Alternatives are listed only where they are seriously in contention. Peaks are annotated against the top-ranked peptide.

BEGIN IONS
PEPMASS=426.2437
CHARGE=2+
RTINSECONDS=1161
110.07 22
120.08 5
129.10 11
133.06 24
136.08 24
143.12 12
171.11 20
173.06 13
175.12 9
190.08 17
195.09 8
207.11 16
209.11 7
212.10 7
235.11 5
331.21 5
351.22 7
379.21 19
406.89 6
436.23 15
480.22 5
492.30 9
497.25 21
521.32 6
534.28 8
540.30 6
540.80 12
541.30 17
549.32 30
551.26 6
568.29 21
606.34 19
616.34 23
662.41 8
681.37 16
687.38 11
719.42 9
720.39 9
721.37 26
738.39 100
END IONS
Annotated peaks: 133.06 = y1, 190.08 = y2, 497.25 = y5, 568.29 = y6, 681.37 = y7, 738.39 = y8, 171.11 = b2, 492.30 = b5, 549.32 = b6, 662.41 = b7, 719.42 = b8, 173.06 = y2-17, 480.22 = y5-17, 551.26 = y6-17, 721.37 = y8-17, 351.22 = b8-18^2+, 143.12 = a2, 521.32 = a6, 195.09 = internal HG, 209.11 = internal AH, 379.21 = internal GIAH, 110.07 = imm. H
Suggested sequence: IGIAHGLGN - confident, 99%
Matched intensity: 66%; Backbone bonds with an ion: 8 of 8; Protein: NADH:ubiquinone oxidoreductase (C3Y92_00840, A0A4V0YQC9); Position in protein: 480-488; Neutral mass: 850.473 Da; Cleavage: one end was not made by the enzyme

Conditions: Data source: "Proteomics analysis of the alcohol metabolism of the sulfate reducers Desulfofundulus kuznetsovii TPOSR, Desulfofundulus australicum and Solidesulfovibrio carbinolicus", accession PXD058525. The sample: material: cells; genotype: wild type; treatment: electron donor: methanol; dose: 20 mM; medium: sulfate basal medium with cobalt and vitamin B12; time: mid-exponential phase. The digestion used trypsin. Instrument: Orbitrap Exploris 480; fragmentation: HCD.